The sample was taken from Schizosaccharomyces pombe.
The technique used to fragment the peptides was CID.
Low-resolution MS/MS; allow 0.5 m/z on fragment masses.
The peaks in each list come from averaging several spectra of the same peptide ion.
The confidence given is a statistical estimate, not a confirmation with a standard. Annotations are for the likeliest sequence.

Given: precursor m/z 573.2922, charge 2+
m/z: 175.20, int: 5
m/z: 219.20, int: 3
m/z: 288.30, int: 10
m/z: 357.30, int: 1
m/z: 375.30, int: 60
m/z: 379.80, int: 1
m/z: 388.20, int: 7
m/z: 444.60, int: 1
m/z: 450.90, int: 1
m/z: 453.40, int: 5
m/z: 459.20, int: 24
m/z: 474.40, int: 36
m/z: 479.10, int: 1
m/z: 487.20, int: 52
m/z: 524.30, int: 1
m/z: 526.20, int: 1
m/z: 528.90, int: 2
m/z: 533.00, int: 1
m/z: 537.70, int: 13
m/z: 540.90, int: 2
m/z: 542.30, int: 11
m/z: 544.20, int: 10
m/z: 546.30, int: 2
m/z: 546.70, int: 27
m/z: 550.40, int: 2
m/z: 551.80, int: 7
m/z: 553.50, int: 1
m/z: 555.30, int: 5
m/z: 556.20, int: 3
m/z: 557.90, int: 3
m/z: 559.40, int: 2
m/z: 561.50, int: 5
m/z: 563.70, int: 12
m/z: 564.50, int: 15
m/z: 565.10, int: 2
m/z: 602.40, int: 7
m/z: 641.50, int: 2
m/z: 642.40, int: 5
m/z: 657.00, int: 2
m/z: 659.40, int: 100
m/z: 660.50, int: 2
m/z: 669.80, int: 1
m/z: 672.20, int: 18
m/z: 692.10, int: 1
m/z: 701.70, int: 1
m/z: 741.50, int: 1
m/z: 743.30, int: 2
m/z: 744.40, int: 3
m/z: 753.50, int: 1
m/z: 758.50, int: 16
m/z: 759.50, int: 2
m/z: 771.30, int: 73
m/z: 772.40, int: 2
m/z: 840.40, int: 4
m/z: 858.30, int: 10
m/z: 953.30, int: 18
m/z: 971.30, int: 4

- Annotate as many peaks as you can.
  659.40 y6, 771.30 b7, 375.30 y3, 487.20 b4, 474.40 y4, 459.20 a4, 672.20 b6, 758.50 y7, 564.50 parent-H2O 2+, 288.30 y2, 858.30 b8, 544.20 b5, 388.20 b3, 602.40 y5, 642.40 y6-NH3, 453.40 y8 2+, 175.20 y1, 840.40 b8-H2O, 772.40 b7 iso1, 759.50 y7 iso1, 660.50 y6 iso1

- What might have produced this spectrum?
  * C[Pyro-carbamidomethyl]PFVGQVSIR, 0.99

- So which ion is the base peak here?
  m/z 659.40: y6, the last 6 residues (GQVSIR), charge 1+.

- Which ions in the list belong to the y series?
  y1, y2, y3, y4, y5, y6, y7 and y8.

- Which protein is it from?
  Small ribosomal subunit protein uS17A (rps1101, P0CT73), residues 55 to 64; the same sequence is also encoded elsewhere (other genes: 1).

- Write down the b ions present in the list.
  b3, b4, b5, b6, b7 and b8.